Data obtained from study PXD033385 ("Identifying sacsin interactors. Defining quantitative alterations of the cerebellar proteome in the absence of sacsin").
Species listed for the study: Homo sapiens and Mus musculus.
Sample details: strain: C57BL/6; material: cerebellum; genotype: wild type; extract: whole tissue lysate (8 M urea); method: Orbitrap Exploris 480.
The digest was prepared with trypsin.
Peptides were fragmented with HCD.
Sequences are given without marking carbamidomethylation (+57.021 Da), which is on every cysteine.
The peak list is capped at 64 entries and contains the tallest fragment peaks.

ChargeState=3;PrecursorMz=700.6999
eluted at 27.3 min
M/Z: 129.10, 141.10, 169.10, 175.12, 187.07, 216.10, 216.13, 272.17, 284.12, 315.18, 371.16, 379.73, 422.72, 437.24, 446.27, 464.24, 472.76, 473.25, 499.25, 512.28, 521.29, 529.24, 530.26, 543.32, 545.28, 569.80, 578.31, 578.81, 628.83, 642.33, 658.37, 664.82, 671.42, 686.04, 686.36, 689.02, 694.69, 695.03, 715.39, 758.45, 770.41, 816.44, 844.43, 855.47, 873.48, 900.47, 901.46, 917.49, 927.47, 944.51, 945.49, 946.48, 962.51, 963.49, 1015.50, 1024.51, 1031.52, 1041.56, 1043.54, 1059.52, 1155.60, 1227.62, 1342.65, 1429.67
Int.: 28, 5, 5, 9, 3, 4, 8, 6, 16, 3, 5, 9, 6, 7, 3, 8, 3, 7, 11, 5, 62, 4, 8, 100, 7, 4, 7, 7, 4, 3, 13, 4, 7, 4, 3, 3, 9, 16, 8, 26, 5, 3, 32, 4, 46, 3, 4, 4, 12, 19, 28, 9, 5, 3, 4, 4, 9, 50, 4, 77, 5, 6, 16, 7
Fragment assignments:
  543.32 y5
  1059.52 b10
  521.29 y10(2+)
  1041.56 y10
  873.48 y8
  844.43 b8
  945.49 b9
  758.45 y7
  944.51 y9
  695.03 precursor-NH3(3+)
  284.12 internal PAD
  1342.65 b13
  658.37 b6
  927.47 b9-H2O
  499.25 internal PADSK
  175.12 y1
  379.73 y7(2+)
  1031.52 a10
  694.69 precursor-H2O(3+)
  216.13 internal SK
  464.24 b9-H2O(2+)
  530.26 b10(2+)
  715.39 b7
  671.42 y6
  437.24 y8(2+)
  473.25 b9(2+)
  578.31 y11(2+)
  1429.67 b14
  545.28 b5
  1227.62 b12
  272.17 y5(2+)
  422.72 b8(2+)
  169.10 internal PA
  512.28 y10-H2O(2+)
  962.51 y18-H2O(2+)
  141.10 internal PA-CO
  371.16 internal PADS
  1155.60 y11
  628.83 y12(2+)
  917.49 a9
  216.10 internal TN
  855.47 y8-H2O
  472.76 y9(2+)
  187.07 internal GE
  315.18 b3
  963.49 b19(2+)
  446.27 y4
  816.44 a8
Peptide call: TGRVMLGETNPADSKPGTIR
Match confidence: 99%
Modified residues: none | Elemental formula: C87H150N28O30S | Matched intensity: 88% | Residues whose order the peaks leave open: T1-R3, V4-M5, G17-I19